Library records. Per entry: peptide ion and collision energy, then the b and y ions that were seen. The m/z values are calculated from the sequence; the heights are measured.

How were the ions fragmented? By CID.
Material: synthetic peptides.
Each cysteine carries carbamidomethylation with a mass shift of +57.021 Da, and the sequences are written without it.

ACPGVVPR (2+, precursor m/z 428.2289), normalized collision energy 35
232.0750 / 420 (b2)
272.1717 / 70 (y2)
312.6950 / 280 (y6++)
329.1278 / 10 (b3)
371.2401 / 60 (y3)
386.1493 / 10 (b4)
392.7104 / 20 (y7++)
485.2177 / 50 (b5)
584.2861 / 60 (b6)
624.3828 / 1000 (y6)

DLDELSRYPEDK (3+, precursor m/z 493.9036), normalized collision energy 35
229.1183 / 80 (b2)
262.1397 / 20 (y2)
344.1452 / 20 (b3)
404.2034 / 10 (y6++)
415.2061 / 20 (b7++)
447.7194 / 60 (y7++)
473.1878 / 30 (b4)
488.2351 / 70 (y4)
504.2614 / 50 (y8++)
568.7828 / 50 (y9++)
586.2719 / 10 (b5)
626.2962 / 1000 (y10++)
651.2985 / 20 (y5)
829.4050 / 10 (b7)

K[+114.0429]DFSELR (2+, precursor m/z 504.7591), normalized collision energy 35
175.1190 / 110 (y1)
288.2030 / 1000 (y2)
358.1721 / 300 (b2)
417.2456 / 140 (y3)
592.2725 / 50 (b4)
651.3461 / 990 (y5)
721.3151 / 380 (b5)
766.3730 / 300 (y6)
834.3992 / 100 (b6)

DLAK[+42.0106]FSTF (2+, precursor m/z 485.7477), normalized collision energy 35
166.0863 / 210 (y1)
229.1183 / 140 (b2)
235.6341 / 20 (b4++)
267.1339 / 130 (y2)
300.1554 / 120 (b3)
309.1683 / 10 (b5++)
336.1736 / 90 (y5++)
352.6843 / 70 (b6++)
354.1660 / 310 (y3)
403.2082 / 100 (b7++)
428.2342 / 50 (y7++)
470.2609 / 1000 (b4)
501.2344 / 590 (y4)
617.3293 / 270 (b5)
671.3399 / 170 (y5)
704.3614 / 160 (b6)
742.3770 / 100 (y6)
805.4091 / 310 (b7)
855.4611 / 20 (y7)

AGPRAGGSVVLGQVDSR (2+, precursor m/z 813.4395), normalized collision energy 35
262.1510 / 330 (y2)
377.1779 / 20 (y3)
382.2197 / 20 (b4)
437.2431 / 30 (y8++)
453.2568 / 10 (b5)
483.2800 / 10 (b11++)
530.2933 / 20 (y10++)
567.2997 / 20 (b7)
575.8200 / 10 (b13++)
587.3148 / 30 (y12++)
625.3542 / 20 (b14++)
654.3318 / 10 (b8)
661.3264 / 60 (y6)
682.8677 / 20 (b15++)
726.3837 / 40 (b16++)
749.4102 / 60 (y15++)
753.4002 / 40 (b9)
774.4105 / 80 (y7)
777.9210 / 30 (y16++)
852.4686 / 80 (b10)
873.4789 / 60 (y8)
965.5527 / 80 (b11)
972.5472 / 30 (y9)
1022.5742 / 30 (b12)
1059.5793 / 30 (y10)
1116.6007 / 20 (y11)
1150.6327 / 50 (b13)
1173.6222 / 90 (y12)
1244.6593 / 80 (y13)
1249.7012 / 40 (b14)
1364.7281 / 1000 (b15)
1451.7601 / 30 (b16)

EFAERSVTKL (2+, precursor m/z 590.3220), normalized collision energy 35
260.1969 / 362 (y2)
277.1183 / 52 (b2)
317.1532 / 17 (b5++)
348.1554 / 17 (b3)
352.2267 / 69 (y6++)
361.2445 / 241 (y3)
416.7480 / 69 (y7++)
452.2665 / 155 (y8++)
460.3130 / 155 (y4)
477.1980 / 69 (b4)
524.7747 / 776 (b9++)
525.8007 / 811 (y9++)
547.3450 / 345 (y5)
633.2991 / 103 (b5)
703.4461 / 293 (y6)
720.3311 / 69 (b6)
819.3995 / 862 (b7)
832.4887 / 138 (y7)
903.5258 / 672 (y8)
920.4472 / 1000 (b8)
1048.5422 / 121 (b9)

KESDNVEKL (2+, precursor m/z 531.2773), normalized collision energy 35
244.6576 / 48 (y4++)
258.1448 / 155 (b2)
260.1969 / 286 (y2)
287.6270 / 12 (b5++)
389.2395 / 143 (y3)
402.7085 / 155 (y7++)
460.2038 / 357 (b4)
467.2298 / 83 (y8++)
488.3079 / 71 (y4)
574.2467 / 36 (b5)
602.3508 / 310 (y5)
673.3151 / 333 (b6)
717.3777 / 24 (y6)
802.3577 / 1000 (b7)
804.4098 / 298 (y7)
930.4527 / 167 (b8)
933.4524 / 524 (y8)

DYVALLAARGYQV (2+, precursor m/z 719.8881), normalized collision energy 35
246.1448 / 130 (y2)
279.0975 / 10 (b2)
378.1660 / 40 (b3)
409.2082 / 40 (y3)
449.2031 / 60 (b4)
466.2296 / 140 (y4)
487.2769 / 50 (b9++)
515.7877 / 40 (b10++)
531.3087 / 80 (y10++)
562.2871 / 100 (b5)
580.8430 / 30 (y11++)
597.3193 / 500 (b11++)
622.3307 / 200 (y5)
661.3486 / 1000 (b12++)
662.3746 / 90 (y12++)
675.3712 / 290 (b6)
693.3679 / 260 (y6)
746.4083 / 190 (b7)
764.4050 / 190 (y7)
817.4454 / 210 (b8)
877.4890 / 80 (y8)
973.5466 / 730 (b9)
990.5731 / 30 (y9)
1030.5680 / 210 (b10)
1061.6102 / 60 (y10)
1193.6313 / 720 (b11)
1321.6899 / 20 (b12)

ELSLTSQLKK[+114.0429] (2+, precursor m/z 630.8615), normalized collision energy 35
243.1339 / 130 (b2)
261.1557 / 390 (y1)
330.1660 / 90 (b3)
389.2507 / 490 (y2)
409.7402 / 60 (y6++)
443.2500 / 40 (b4)
466.2822 / 130 (y7++)
500.7873 / 160 (b9++)
502.3347 / 410 (y3)
509.7982 / 450 (y8++)
544.2977 / 140 (b5)
566.3402 / 110 (y9++)
630.3933 / 20 (y4)
717.4254 / 970 (y5)
759.3883 / 80 (b7)
818.4730 / 1000 (y6)
872.4724 / 200 (b8)
931.5571 / 190 (y7)
1000.5673 / 190 (b9)
1018.5891 / 380 (y8)

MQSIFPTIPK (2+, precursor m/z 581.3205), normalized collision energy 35
244.1656 / 200 (y2)
260.1064 / 320 (b2)
347.1384 / 90 (b3)
357.2496 / 10 (y3)
458.2973 / 20 (y4)
460.2224 / 140 (b4)
515.8002 / 70 (y9++)
555.3501 / 280 (y5)
607.2908 / 40 (b5)
702.4185 / 510 (y6)
704.3436 / 20 (b6)
805.3913 / 130 (b7)
815.5026 / 200 (y7)
902.5346 / 1000 (y8)
918.4753 / 270 (b8)
1015.5281 / 20 (b9)
1030.5931 / 30 (y9)